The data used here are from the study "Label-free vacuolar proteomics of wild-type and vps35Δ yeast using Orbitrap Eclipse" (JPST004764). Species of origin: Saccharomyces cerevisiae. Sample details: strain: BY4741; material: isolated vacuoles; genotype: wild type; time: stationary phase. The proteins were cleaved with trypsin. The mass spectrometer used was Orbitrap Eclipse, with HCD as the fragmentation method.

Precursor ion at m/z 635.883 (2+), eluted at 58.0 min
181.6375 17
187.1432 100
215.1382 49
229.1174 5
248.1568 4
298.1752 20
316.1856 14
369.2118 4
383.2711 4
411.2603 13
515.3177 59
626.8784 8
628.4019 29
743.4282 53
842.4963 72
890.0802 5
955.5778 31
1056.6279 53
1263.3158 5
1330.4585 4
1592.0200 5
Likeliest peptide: TLTLVDLPGLTK (confidence 99%)
Modifications: none; Chemical formula: C58H103N13O18; Calculated monoisotopic mass: 1269.7544 Da; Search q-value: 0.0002; From protein: Vacuolar protein sorting-associated protein 1 (VPS1, P21576); Termini: one end was not made by the enzyme
Labelled peaks:
* 187.1432 = a(2)
* 842.4963 = y(8)
* 515.3177 = y(5)
* 1056.6279 = y(10)
* 743.4282 = y(7)
* 215.1382 = b(2)
* 955.5778 = y(9)
* 628.4019 = y(6)
* 298.1752 = b(3)-H2O
* 316.1856 = b(3)
* 411.2603 = b(4)-H2O
* 626.8784 = precursor-H2O^2
* 229.1174 = int DL
* 369.2118 = int PGLT
* 248.1568 = y(2)